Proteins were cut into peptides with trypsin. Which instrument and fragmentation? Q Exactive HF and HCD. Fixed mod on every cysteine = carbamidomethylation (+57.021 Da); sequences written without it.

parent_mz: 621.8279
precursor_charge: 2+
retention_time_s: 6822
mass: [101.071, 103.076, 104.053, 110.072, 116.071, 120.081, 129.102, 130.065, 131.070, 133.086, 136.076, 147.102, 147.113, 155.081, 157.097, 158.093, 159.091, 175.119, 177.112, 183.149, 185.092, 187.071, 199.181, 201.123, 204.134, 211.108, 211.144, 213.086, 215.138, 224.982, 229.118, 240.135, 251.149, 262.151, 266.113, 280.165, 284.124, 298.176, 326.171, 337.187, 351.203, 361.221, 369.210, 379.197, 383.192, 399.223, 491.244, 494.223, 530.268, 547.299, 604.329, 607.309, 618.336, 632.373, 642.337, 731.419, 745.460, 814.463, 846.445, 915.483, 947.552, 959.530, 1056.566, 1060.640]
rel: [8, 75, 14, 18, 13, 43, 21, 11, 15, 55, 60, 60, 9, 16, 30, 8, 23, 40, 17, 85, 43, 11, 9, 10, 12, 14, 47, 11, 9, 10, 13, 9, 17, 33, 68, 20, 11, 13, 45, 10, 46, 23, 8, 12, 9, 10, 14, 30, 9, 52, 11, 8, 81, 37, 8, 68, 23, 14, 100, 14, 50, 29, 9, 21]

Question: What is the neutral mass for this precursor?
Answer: First m/z − 1.00728, then × 2: 1241.641 Da.

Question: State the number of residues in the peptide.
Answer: It has 11 residues.

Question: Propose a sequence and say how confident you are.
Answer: EGPLDLAWVSR
Estimated confidence: 0.99

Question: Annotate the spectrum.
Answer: 846.45 y7, 618.34 y5, 266.11 b3-H2O, 731.42 y6, 547.30 y4, 326.17 internal PLD, 175.12 y1, 262.15 y2, 494.22 b5-H2O, 959.53 y8, 159.09 immonium W, 361.22 y3, 379.20 b4-H2O, 187.07 b2, 284.12 b3, 530.27 y4-NH3, 383.19 internal GPLD, 607.31 b6-H2O, 158.09 y1-NH3

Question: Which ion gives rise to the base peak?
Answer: You are looking at y7 at m/z 846.445, which corresponds to the last 7 residues (DLAWVSR), charge 1+.

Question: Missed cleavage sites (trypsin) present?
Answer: Zero.

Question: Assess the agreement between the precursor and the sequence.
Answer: Calc. m/z 621.8275, error +0.7 ppm.